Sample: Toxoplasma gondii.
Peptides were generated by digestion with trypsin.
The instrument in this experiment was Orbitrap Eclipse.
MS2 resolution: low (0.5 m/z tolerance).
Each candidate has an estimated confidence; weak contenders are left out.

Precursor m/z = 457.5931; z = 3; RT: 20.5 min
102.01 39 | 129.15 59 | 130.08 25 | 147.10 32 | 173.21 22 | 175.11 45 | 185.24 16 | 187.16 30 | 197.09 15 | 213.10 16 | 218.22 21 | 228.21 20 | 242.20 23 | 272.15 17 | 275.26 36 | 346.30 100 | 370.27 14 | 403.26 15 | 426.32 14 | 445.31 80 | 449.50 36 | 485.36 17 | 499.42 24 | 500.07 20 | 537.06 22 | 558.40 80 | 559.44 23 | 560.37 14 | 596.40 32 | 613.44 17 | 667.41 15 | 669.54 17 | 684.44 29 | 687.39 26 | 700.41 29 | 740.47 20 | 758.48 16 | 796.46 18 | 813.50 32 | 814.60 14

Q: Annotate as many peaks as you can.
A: 147.10 y1 +K; 218.22 y2 +A; 275.26 y3 +G; 346.30 y4 +A; 445.31 y5 +V; 558.40 y6 +I; 687.39 y7 +E; 758.48 y8 +A; 242.20 b2 +KL; 370.27 b3 +Q; 499.42 b4 +E; 613.44 b5 +N; 684.44 b6 +A; 813.50 b7 +E; 129.15 y1-H2O; 740.47 y8-H2O; 596.40 b5-NH3; 667.41 b6-NH3; 796.46 b7-NH3; 559.44 y6 M+1; 814.60 b7 M+1

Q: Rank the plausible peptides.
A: KLQENAEIVAGAK (99%)

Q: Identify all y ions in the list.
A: y1, y2, y3, y4, y5, y6, y7 and y8.